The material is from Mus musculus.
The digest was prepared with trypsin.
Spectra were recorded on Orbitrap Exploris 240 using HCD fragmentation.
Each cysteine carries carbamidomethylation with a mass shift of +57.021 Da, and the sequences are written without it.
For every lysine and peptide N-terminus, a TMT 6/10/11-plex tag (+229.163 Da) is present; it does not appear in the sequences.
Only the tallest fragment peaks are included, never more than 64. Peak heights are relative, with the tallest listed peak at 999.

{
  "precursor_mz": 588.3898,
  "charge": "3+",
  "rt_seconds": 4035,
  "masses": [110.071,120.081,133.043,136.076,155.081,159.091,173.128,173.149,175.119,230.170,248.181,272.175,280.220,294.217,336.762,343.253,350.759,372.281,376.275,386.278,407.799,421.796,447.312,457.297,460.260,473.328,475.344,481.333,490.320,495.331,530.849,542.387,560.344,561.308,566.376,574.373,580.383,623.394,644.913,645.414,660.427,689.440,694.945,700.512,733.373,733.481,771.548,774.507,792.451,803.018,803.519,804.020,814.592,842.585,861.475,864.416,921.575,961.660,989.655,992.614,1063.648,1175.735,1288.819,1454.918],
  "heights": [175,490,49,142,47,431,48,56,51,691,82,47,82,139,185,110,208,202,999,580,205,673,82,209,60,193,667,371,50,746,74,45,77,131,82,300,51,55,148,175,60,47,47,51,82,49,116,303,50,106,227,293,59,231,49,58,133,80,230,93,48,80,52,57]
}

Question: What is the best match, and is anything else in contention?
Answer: KLAAFWLVK [almost certain, 99%]

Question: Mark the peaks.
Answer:
- 376.275: y1+
- 495.331: b5++
- 230.170: whole tag
- 421.796: b4++
- 475.344: y2+
- 386.278: b3++
- 120.081: F immonium
- 159.091: W immonium
- 774.507: y4+
- 842.585: b4+
- 989.655: b5+
- 350.759: b2++
- 645.414: b7++ M+1
- 644.913: b7++
- 294.217: b1++
- 921.575: y5+
- 771.548: b3+
- 992.614: y6+
- 1175.735: b6+
- 961.660: a5+
- 814.592: a4+
- 1288.819: b7+
- 700.512: b2+
- 1063.648: y7+

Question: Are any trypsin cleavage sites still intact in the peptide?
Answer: Missed sites: 1, after K1.

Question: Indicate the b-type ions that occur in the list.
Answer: b1, b2, b3, b4, b5, b6 and b7.

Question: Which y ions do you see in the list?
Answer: y1, y2, y4, y5, y6 and y7.

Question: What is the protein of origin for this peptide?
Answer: Regulator of microtubule dynamics protein 1 (Rmdn1, Q9DCV4), residues 272 to 280.